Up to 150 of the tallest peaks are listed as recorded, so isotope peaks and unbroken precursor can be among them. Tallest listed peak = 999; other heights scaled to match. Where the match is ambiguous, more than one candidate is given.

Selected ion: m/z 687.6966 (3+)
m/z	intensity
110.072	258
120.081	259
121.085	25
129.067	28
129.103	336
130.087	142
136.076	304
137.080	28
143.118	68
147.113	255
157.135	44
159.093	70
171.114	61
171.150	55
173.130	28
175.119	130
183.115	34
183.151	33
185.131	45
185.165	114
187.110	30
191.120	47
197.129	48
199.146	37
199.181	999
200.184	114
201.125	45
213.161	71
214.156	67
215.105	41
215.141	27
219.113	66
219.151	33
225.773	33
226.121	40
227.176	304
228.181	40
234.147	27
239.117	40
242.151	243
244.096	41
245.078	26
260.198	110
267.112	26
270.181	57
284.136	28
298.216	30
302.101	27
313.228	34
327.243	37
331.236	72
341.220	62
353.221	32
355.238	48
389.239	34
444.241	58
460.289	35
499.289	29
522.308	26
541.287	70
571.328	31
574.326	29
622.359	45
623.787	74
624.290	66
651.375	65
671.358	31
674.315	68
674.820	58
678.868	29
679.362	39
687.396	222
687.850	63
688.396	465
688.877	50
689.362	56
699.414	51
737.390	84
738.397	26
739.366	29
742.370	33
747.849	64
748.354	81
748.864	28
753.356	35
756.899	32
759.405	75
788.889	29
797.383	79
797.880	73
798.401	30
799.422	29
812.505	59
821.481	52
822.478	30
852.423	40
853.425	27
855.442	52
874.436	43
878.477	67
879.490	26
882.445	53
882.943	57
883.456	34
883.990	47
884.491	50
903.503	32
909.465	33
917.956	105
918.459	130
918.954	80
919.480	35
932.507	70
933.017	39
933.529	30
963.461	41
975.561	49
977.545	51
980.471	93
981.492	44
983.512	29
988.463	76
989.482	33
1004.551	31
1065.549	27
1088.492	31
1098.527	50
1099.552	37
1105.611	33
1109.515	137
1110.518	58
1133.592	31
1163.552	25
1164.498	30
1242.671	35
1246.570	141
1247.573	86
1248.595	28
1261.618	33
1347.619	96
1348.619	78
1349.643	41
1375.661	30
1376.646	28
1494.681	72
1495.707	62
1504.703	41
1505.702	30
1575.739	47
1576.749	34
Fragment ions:
y1+ +K: 147.11
y2+ +L: 260.20
y3+ +A: 331.24
y5+ +NE: 574.33
y6+ +Y: 737.39
y7+ +D: 852.42
y8+ +Q: 980.47
y9+ +E: 1109.52
y10+ +H: 1246.57
y10++: 623.79
y11+ +T: 1347.62
y11++: 674.32
y12+ +F: 1494.68
y12++: 747.85
y13++ +V: 797.38
y15++ +GI: 882.45
y16++ +A: 917.96
b2+ +LI: 227.18
b3+ +A: 298.22
b4+ +G: 355.24
y1-H2O+: 129.10
y1-NH3+: 130.09
y8-NH3+: 963.46
y13-H2O+: 1575.74
a2+: 199.18
int. AG: 129.07
int. GI-CO: 143.12
int. IA-CO: 157.14
int. GI: 171.11
int. IA: 185.13
int. IV-CO: 185.17
int. IV: 213.16
int. TH: 239.12
int. IAG: 242.15
int. HE: 267.11
int. GIV: 270.18
int. AGIV: 341.22
H immonium: 110.07
F immonium: 120.08
Y immonium: 136.08
F immonium isotope: 121.09
Y immonium isotope: 137.08
a2+ isotope: 200.18
b2+ isotope: 228.18
y10++ isotope: 624.29
y11++ isotope: 674.82
y6+ isotope: 738.40
y12++ isotope: 748.35
y13++ isotope: 797.88
y7+ isotope: 853.43
y15++ isotope: 882.94
y16++ isotope: 918.46
y16++ 2nd isotope: 918.95
y9+ isotope: 1110.52
y10+ isotope: 1247.57
y11+ isotope: 1348.62
y13-H2O+ isotope: 1576.75
Suggested sequence: LIAGIVFTHEQDYNEALK
Conf.: 0.99
Alternative assignments: -
Calculated monoisotopic mass: 2060.0579 Da; Explained intensity: 59%; Cleavages seen: 15 of 17; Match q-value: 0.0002; Precursor neutral mass: 2060.068 Da; Order not shown by the fragments: N14-E15

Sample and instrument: The peptides result from digestion with trypsin. Tandem mass spectra were obtained by HCD.